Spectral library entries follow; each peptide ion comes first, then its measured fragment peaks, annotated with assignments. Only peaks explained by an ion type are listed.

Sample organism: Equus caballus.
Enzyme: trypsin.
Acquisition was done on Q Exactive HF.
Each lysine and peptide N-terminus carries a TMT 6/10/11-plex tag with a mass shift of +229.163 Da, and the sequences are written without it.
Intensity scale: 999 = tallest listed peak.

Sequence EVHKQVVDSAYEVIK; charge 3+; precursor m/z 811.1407
110.072	257	imm(H)
230.170	999	tag ion
359.212	337	b1
376.275	854	y1
458.280	230	b2
476.802	258	b4++
489.359	448	y2
540.831	543	b5++
588.428	312	y3
590.365	489	b6++
595.339	146	b3
639.900	286	b7++
697.413	686	b8++
717.470	234	y4
740.929	230	b9++
776.448	248	b10++
857.979	168	b11++
880.533	246	y5
922.500	384	b12++
972.035	144	b13++
1038.602	372	y7
1153.630	224	y8
1252.698	160	y9
Chance of being right: 0.99

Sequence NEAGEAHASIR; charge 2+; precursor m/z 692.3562
110.072	999	imm(H)
158.092	121	y1-NH3
175.119	829	y1
209.103	180	internal AH
230.170	821	tag ion
316.218	127	a1
344.213	363	b1
375.235	93	y3
445.260	234	a2
446.272	129	y4
469.730	564	b7++
473.255	403	b2
505.248	324	b8++
539.759	448	b9-H2O++
544.293	158	b3
548.765	290	b9++
566.305	97	y5-NH3
583.330	129	y5
601.315	148	b4
654.368	411	y6
683.356	194	p-H2O++
683.850	403	p-NH3++
702.362	167	a5
730.357	671	b5
801.393	873	b6
840.431	250	y8
911.468	458	y9
938.453	173	b7
1009.491	127	b8
1040.510	282	y10
Chance of being right: 0.99

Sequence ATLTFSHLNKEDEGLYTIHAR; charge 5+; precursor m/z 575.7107
110.072	999	imm(H)
120.081	417	imm(F)
136.076	859	imm(Y)
175.119	488	y1
192.111	160	y3++
209.103	79	internal HA
230.170	588	tag ion
246.156	207	y2
251.150	78	internal HL
301.207	91	b1
366.188	132	y3-NH3
383.214	551	y3
402.255	163	b2
485.271	77	b7-H2O++
494.276	140	b7++
496.298	277	y4
515.338	175	b3
597.346	438	y5
598.381	82	b4-H2O
606.004	267	b12+++
616.386	231	b4
649.020	105	b13+++
668.026	431	b14+++
705.720	77	b15+++
716.377	79	internal NKED
760.409	211	y6
763.454	131	b5
832.475	105	b6-H2O
850.486	289	b6
Chance of being right: 0.99

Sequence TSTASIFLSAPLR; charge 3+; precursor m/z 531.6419
120.081	999	imm(F)
158.092	56	y1-NH3
175.119	390	y1
183.149	87	internal PL-CO
211.144	71	internal PL
230.170	265	tag ion
271.176	79	y2-NH3
331.217	55	b1
368.229	326	y3-NH3
385.255	162	y3
418.250	68	b2
456.292	191	y4
501.287	52	b3-H2O
519.298	159	b3
543.325	783	y5
562.340	58	a4
590.334	308	b4
649.372	101	a5
656.409	359	y6
659.356	442	b5-H2O
677.366	758	b5
762.455	113	a6
772.440	120	b6-H2O
790.450	287	b6
803.477	292	y7
937.518	99	b7
Chance of being right: 0.99

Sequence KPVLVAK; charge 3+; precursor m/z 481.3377
230.170	999	tag ion
294.218	158	b1++
310.212	67	internal PVL
376.275	238	y1
392.278	175	b3++
429.302	61	y2-H2O
447.312	247	y2
448.820	170	b4++
498.354	75	b5++
546.381	194	y3
587.427	97	b1
642.443	135	y4-NH3
659.464	142	y4
855.586	265	y6
Chance of being right: 0.99

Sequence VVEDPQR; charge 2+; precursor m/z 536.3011
112.087	38	imm(R-NH3)
158.092	79	y1-NH3
175.119	357	y1
230.170	300	tag ion
286.150	40	y2-NH3
301.243	107	a1
329.238	178	b1
383.204	132	y3-NH3
400.230	999	y3
428.306	85	b2
515.256	39	y4
557.349	121	b3
672.376	609	b4
Chance of being right: 0.99